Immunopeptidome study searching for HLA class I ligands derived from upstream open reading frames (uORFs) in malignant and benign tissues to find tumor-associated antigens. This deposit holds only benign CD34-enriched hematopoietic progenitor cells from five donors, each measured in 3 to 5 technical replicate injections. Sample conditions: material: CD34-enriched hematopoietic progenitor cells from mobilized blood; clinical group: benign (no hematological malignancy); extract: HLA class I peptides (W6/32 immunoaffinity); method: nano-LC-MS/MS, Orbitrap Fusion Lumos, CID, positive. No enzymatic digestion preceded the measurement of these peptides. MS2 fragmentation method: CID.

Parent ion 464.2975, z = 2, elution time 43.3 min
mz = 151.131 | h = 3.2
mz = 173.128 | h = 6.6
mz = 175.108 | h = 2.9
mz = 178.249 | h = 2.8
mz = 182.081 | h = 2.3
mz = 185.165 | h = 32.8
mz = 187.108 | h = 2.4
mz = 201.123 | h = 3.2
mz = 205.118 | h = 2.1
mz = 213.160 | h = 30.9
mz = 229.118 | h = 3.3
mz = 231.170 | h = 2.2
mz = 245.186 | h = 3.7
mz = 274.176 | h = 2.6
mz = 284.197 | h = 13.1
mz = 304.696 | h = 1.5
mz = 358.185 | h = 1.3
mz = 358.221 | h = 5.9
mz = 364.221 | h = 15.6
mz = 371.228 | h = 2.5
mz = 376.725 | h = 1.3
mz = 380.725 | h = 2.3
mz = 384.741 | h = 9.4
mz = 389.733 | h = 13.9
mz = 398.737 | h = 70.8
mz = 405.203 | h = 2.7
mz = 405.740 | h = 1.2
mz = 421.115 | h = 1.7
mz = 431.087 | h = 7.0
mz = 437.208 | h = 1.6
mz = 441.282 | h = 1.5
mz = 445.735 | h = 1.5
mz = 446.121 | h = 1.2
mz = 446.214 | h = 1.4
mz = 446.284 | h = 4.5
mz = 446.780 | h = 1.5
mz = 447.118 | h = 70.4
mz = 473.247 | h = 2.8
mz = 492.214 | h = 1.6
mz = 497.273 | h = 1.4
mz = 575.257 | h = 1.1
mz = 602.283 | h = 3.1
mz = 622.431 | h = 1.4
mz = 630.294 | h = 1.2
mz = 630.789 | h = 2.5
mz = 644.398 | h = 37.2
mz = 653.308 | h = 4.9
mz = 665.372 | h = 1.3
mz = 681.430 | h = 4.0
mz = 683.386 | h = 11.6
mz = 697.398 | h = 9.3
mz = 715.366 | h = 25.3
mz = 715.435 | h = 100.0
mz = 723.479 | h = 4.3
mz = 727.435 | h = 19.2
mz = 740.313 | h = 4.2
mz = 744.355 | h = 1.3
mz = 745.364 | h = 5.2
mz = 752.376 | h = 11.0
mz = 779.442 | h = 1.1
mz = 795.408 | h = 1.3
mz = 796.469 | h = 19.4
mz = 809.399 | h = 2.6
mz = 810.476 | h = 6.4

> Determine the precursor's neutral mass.
926.580 Da, where the mass equals 2 times (m/z − 1.00728).

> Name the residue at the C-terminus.
V, that is, valine.

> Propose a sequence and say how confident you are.
VIAPKITSV (confidence 99%)

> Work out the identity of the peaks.
* 185.165 = a2
* 187.108 = y2-H2O
* 205.118 = y2
* 213.160 = b2
* 274.176 = y5^2
* 284.197 = b3
* 358.221 = y7^2
* 622.431 = b6
* 644.398 = y6
* 715.435 = y7
* 723.479 = b7

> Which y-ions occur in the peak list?
y2, y5, y6 and y7.

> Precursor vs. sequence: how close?
The error is +0.4 ppm relative to the theoretical m/z of 464.2973.

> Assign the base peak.
You are looking at y7 at m/z 715.435, which corresponds to the last 7 residues (APKITSV), charge 1+.

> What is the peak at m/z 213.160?
That's b2 at m/z 213.160, in other words the first 2 residues (VI), charge 1+.